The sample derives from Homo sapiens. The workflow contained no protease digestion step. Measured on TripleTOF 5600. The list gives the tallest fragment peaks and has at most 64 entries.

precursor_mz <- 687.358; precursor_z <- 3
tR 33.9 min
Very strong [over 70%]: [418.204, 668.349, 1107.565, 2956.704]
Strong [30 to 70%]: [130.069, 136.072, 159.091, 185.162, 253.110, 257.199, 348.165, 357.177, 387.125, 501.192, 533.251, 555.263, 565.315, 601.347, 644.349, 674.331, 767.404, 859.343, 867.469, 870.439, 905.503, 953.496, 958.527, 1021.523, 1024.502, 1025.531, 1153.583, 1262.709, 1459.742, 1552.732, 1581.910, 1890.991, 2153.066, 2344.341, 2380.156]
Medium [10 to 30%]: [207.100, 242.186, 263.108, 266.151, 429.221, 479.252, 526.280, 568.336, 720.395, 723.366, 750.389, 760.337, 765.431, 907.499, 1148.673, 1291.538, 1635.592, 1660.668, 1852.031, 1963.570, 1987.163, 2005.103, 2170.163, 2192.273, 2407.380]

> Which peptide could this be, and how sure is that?
[-17.0265]-QPEKVQTLEAWVIHGGRE [99%]

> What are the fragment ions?
imm(W) 159.091, y4 418.204, y5 555.263, b5 565.315, y6 668.349, y7-NH3 750.389, y7 767.404, b16-NH3²⁺ 870.439, b8 907.499, y8 953.496, y9 1024.502, b10 1107.565, y10 1153.583, y16 1852.031